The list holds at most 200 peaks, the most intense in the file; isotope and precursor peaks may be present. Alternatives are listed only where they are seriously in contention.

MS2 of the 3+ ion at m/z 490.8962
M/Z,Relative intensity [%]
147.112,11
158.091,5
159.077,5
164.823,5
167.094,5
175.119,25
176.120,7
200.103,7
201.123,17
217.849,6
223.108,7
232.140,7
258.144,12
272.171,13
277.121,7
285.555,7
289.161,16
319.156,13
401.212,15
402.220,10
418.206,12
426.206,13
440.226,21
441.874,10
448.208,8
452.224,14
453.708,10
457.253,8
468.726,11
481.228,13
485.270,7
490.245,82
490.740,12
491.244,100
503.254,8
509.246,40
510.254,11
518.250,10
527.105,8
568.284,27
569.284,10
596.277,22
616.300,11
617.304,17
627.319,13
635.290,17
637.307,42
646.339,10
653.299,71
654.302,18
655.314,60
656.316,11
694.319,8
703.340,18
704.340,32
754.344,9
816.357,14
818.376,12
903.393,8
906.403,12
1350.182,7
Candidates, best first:
1) [Carbamidomethyl]-RPEQSYGSGYGGR: favoured, 75%
Precursor neutral mass: 1469.667 Da
Fragment matches:
m/z 158.091: y1-17
m/z 175.119: y1
m/z 176.120: y1 isotope
m/z 232.140: y2
m/z 289.161: y3
m/z 319.156: b5-18^2+
m/z 440.226: b3
m/z 452.224: y4
m/z 509.246: y5
m/z 510.254: y5 isotope
m/z 568.284: b4
m/z 569.284: b4 isotope
m/z 596.277: y6
m/z 627.319: a5
m/z 635.290: y7-18
m/z 637.307: b5-18
m/z 653.299: y7
m/z 654.302: y7 isotope
m/z 655.314: b5
m/z 656.316: b5 isotope
m/z 816.357: y8
m/z 818.376: b6
m/z 903.393: y9

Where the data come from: Biological source: Arabidopsis thaliana. The protein sample was treated with trypsin for digestion.